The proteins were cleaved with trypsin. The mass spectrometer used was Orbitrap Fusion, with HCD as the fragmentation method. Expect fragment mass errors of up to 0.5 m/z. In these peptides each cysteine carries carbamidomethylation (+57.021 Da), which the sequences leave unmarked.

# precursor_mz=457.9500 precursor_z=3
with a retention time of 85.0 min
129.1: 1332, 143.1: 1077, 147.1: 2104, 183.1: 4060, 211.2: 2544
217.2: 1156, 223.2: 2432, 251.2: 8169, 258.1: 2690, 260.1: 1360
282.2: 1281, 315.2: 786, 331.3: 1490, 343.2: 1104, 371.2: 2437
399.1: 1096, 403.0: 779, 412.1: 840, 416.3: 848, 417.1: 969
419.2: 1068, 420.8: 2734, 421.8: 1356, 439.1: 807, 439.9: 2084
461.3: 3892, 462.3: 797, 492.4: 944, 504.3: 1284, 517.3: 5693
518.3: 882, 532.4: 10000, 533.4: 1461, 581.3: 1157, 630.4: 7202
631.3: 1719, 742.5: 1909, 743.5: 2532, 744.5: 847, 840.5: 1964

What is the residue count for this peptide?
It has 13 residues.

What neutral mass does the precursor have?
Taking the proton mass 1.00728 off the m/z and then multiplying by 3 gives 1370.828 Da.

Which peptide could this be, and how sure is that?
HLPIAPLLGEAIK
Chance of being right: 0.99
Next best: nothing close

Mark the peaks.
147.1,y1
223.2,a2
251.2,b2
260.1,y2
315.2,b6^2
331.3,y3
420.8,y8^2
461.3,b4
462.3,b4 M+1
517.3,y5
518.3,y5 M+1
532.4,b5
533.4,b5 M+1
630.4,y6
631.3,y6 M+1
742.5,b7
743.5,y7
744.5,y7 M+1
840.5,y8

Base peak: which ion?
The peak at m/z 532.4 belongs to b5, i.e. the first 5 residues (HLPIA), charge 1+.